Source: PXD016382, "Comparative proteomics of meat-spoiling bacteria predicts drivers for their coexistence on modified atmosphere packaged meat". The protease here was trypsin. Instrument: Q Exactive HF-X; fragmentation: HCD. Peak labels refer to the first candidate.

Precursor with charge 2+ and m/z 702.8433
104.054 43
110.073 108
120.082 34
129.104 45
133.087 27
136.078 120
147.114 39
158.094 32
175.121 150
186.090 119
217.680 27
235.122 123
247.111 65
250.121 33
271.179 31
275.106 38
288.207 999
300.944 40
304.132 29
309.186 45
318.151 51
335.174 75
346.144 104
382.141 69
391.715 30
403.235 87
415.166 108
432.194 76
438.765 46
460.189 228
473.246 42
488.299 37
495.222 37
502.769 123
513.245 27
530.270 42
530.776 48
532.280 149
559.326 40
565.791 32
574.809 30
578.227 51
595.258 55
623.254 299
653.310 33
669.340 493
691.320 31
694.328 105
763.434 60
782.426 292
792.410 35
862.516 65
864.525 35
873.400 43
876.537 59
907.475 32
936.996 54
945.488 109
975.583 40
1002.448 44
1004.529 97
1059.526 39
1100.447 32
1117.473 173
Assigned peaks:
175.12 y(1) +R
288.21 y(2) +L
403.24 y(3) +D
532.28 y(4) +E
669.34 y(5) +H
335.17 y(5) 2+
782.43 y(6) +L
391.72 y(6) 2+
945.49 y(7) +Y
473.25 y(7) 2+
1059.53 y(8) +N
530.27 y(8) 2+
565.79 y(9) 2+ +A
275.11 b(2) +[Glu->pyro-Glu]-EY
346.14 b(3) +A
460.19 b(4) +N
623.25 b(5) +Y
873.40 b(7) +LH
1002.45 b(8) +E
1117.47 b(9) +D
158.09 y(1)-NH3
271.18 y(2)-NH3
1100.45 b(9)-NH3
247.11 a(2)
318.15 a(3)
432.19 a(4)
595.26 a(5)
694.33 precursor-NH3 2+
186.09 internal-AN
382.14 internal-HED
110.07 Imm-H
136.08 Imm-Y
530.78 y(8) 2+ 13C
Sequences that fit:
1. [Glu->pyro-Glu]-EYANYLHEDLR, 75%
Precursor neutral mass: 1403.672 Da